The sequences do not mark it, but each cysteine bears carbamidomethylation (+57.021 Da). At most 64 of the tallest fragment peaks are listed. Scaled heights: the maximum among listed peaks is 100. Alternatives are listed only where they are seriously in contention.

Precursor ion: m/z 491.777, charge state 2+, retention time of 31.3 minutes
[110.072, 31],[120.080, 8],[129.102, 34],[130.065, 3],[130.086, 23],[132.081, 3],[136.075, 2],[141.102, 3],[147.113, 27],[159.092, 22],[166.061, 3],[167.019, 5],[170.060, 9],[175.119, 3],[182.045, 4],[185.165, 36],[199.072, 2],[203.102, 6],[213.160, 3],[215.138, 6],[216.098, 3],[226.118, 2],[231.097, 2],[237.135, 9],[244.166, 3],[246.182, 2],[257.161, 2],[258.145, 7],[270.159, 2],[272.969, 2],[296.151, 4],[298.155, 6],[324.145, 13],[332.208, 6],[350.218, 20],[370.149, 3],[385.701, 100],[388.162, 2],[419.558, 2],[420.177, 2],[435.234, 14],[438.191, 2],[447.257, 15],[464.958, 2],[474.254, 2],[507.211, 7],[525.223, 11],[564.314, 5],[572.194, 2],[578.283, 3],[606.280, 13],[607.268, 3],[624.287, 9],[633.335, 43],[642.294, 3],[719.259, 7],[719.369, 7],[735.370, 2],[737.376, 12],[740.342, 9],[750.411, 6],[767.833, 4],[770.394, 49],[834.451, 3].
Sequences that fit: {"LVHWNSVK": "firm"}
Calculated mass: 981.5396 Da
Share of listed intensity explained: 74%
Bond coverage: 6 of 7
Protein match: Carbonic anhydrase 5A, mitochondrial (CA5A, P35218)
Protein positions: 156-163
Species: Homo sapiens
Measured neutral mass: 981.539 Da
Stretches of unproven order: N5-S6
Annotation: 147.113: y1+ | 246.182: y2+ | 447.257: y4+ | 633.335: y5+ | 770.394: y6+ | 385.701: y6++ | 435.234: y7++ | 213.160: b2+ | 350.218: b3+ | 737.376: b6+ | 129.102: y1-H2O+ | 130.086: y1-NH3+ | 332.208: b3-H2O+ | 719.369: b6-H2O+ | 185.165: a2+ | 237.135: int(VH) | 296.151: int(HW-CO) | 324.145: int(HW) | 370.149: int(WNS-H2O) | 388.162: int(WNS) | 438.191: int(HWN) | 525.223: int(HWNS) | 110.072: immonium H | 159.092: immonium W

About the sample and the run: Source organism: Homo sapiens. For these spectra the fragmentation method was HCD.